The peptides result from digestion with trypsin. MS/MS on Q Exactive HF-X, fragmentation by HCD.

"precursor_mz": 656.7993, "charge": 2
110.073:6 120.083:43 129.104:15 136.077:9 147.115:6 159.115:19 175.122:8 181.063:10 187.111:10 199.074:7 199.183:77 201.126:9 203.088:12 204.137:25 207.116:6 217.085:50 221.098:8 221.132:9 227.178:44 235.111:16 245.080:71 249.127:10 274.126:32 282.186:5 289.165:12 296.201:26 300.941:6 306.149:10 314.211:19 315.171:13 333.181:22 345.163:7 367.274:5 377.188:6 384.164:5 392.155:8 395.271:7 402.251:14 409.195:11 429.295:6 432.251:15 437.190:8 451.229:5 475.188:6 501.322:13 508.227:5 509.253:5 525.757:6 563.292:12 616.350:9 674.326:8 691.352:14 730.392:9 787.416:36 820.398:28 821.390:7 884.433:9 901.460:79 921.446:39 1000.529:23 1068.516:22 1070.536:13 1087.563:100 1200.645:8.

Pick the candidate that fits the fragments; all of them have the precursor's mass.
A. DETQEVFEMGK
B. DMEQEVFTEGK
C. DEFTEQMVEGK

DEFTEQMVEGK (C). Compare the matched b and y ions: 5 for A, 3 for B and 10 for C.

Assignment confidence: 0.99
Annotated peaks:
imm F: 120.08
y1-H2O: 129.10
y1: 147.12
y2-NH3: 187.11
y2: 204.14
a2: 217.09
b2: 245.08
y3-H2O: 315.17
y3: 333.18
y4: 432.25
b4-H2O: 475.19
y9-H2O^2: 525.76
y5: 563.29
y6-NH3: 674.33
y6: 691.35
y7: 820.40
y8: 921.45
y9: 1068.52